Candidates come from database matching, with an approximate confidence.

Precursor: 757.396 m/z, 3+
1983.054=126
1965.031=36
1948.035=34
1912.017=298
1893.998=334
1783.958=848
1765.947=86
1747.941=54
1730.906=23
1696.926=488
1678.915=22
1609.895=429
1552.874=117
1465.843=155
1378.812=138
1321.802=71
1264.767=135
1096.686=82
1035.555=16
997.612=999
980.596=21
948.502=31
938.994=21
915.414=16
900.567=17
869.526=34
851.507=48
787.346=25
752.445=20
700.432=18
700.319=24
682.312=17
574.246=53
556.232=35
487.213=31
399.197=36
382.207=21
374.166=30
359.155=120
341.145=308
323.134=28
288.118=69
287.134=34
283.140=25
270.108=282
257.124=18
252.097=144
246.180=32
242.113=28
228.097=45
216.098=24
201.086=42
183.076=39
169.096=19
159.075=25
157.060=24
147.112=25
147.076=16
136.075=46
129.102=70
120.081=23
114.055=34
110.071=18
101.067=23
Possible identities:
* [Acetyl]-ASSAQSSGSSGGPAVPTVQRGIVK - confident, 99%
Molecular formula: C94H160N30O35
Calculated mass: 2269.1662 Da
Backbone bonds with an ion: 17 of 23
Protein match: Staphylococcal nuclease domain-containing protein 1 (Snd1, Q78PY7)
Location: 2-25
Neutral mass: 2269.166 Da
Order not shown by the fragments: P13-A14, T17-I22
Labelled peaks: 997.612 [y9]; 1783.958 [y19]; 1696.926 [y18]; 1609.895 [y17]; 1893.998 [y20-H2O]; 341.145 [b4-H2O]; 1912.017 [y20]; 270.108 [b3-H2O]; 1465.843 [y15]; 1378.812 [y14]; 1264.767 [y12]; 1983.054 [y21]; 359.155 [b4]; 1552.874 [y16]; 1765.947 [y19-H2O]; 1096.686 [y10]; 1321.802 [y13]; 129.102 [y1-H2O]; 288.118 [b3]; 574.246 [b6]; 201.086 [b2]; 183.076 [b2-H2O]; 1965.031 [y21-H2O]; 556.232 [b6-H2O]; 114.055 [b1]; 287.134 [int SAQ]; 246.180 [y2]; 487.213 [b5]; 374.166 [int SSAQ]; 147.112 [y1]; 159.075 [int SA]; 283.140 [int GGPA]; 216.098 [int QS]; 1678.915 [y18-H2O]; 169.096 [int PA]; 900.567 [y8]; 1035.555 [y22++]

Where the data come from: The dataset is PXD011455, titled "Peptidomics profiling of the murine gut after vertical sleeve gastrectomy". Species sampled: Mus musculus. Experimental condition: extract: 80% acetonitrile supernatant, HLB solid phase extraction, reduced and alkylated peptides. Undigested sample; no protease applied. Acquisition instrument: Q Exactive.